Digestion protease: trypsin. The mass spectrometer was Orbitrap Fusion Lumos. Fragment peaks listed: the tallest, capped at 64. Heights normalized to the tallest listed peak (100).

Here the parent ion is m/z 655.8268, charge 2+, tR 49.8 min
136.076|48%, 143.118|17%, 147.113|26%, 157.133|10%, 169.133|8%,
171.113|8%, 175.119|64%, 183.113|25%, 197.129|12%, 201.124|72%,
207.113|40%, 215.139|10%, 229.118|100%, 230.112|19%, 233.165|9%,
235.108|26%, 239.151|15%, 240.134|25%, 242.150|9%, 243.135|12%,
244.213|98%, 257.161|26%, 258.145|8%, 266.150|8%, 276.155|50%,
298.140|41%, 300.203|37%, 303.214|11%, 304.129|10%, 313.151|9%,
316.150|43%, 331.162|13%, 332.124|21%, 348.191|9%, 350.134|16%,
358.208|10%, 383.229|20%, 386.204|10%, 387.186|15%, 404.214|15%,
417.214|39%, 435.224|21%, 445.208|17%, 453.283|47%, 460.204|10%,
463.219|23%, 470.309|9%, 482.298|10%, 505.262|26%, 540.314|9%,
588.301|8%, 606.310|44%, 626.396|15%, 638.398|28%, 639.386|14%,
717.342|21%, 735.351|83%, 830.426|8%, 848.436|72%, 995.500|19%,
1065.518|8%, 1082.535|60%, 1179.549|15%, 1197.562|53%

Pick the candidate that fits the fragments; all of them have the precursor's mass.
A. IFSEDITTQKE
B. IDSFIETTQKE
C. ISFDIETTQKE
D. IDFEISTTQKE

Best fit: B
Ion matches (b and y): 6 for A, 12 for B, 10 for C and 7 for D.

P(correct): 0.99
Ions assigned:
ion	m/z
y2	276.155
y3	404.214
y4	505.262
y5	606.310
y6	735.351
y7	848.436
y8	995.500
y9	1082.535
y10	1197.562
b2	229.118
b3	316.150
b4	463.219
y2-H2O	258.145
y3-H2O	386.204
y3-NH3	387.186
y5-H2O	588.301
y6-H2O	717.342
y7-H2O	830.426
y9-NH3	1065.518
y10-H2O	1179.549
b3-H2O	298.140
b4-H2O	445.208
a2	201.124
a4	435.224
int(SF-CO)	207.113
int(IE-CO)	215.139
int(TQ)	230.112
int(SF)	235.108
int(IE)	243.135
int(QK)	257.161
int(TTQ-H2O)	313.151
int(TTQ)	331.162
int(DSF-H2O)	332.124
int(SFI)	348.191
int(DSF)	350.134
int(TQK)	358.208
int(ETTQ)	460.204